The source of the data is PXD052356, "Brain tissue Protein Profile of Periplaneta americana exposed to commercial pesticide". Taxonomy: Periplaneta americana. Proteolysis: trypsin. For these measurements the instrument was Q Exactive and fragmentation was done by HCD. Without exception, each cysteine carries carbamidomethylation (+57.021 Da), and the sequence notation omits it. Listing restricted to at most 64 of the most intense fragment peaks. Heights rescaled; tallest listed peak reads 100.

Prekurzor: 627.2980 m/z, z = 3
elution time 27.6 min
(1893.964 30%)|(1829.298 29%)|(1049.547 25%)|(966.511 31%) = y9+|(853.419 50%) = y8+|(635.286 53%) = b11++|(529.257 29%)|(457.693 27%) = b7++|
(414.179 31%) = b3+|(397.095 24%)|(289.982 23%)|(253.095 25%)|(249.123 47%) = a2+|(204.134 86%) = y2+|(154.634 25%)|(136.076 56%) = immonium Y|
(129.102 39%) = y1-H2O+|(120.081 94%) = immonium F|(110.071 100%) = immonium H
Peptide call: FEHFEHSLGNAMYLGK
Probability correct: 45%
Runners-up: FEHFEHSLGNAMYIGK, probability 45%
I/L variants: identical fragment masses.
Measured neutral mass: 1878.872 Da